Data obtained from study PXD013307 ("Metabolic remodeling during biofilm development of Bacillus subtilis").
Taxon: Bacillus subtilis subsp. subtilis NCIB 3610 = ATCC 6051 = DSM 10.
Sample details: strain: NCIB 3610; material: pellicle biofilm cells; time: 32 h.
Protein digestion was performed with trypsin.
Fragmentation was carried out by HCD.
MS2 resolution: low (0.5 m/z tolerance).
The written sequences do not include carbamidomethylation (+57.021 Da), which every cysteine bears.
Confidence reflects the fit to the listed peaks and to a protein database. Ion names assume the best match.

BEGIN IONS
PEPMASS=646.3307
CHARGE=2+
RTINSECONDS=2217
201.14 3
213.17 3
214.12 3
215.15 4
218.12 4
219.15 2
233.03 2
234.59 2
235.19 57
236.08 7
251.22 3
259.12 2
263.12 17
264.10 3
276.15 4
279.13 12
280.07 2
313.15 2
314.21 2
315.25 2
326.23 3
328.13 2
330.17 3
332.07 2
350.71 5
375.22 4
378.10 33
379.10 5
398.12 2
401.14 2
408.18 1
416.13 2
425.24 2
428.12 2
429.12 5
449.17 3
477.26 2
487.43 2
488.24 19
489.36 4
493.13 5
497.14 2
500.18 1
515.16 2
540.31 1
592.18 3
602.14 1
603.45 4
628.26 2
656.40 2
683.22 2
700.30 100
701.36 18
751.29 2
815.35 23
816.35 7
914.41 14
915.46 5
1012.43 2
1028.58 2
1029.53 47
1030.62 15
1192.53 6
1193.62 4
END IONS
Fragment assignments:
276.15: y2
375.22: y3
488.24: y4
700.30: y6
350.71: y6++
815.35: y7
914.41: y8
1029.53: y9
1192.53: y10
263.12: b2
378.10: b3
592.18: b5
259.12: y2-NH3
683.22: y6-NH3
235.19: a2
449.17: a4
379.10: b3 13C
489.36: y4 13C
701.36: y6 13C
816.35: y7 13C
915.46: y8 13C
1030.62: y9 13C
1193.62: y10 13C
Leading candidate: VYDVDPDLVTR
Probability: 99%
Next best: -
Error: +1.0 ppm
Backbone bonds with an ion: 8 of 10
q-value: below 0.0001
Protein's organism: Bacillus subtilis
Residues whose order the peaks leave open: P6-D7, T10-R11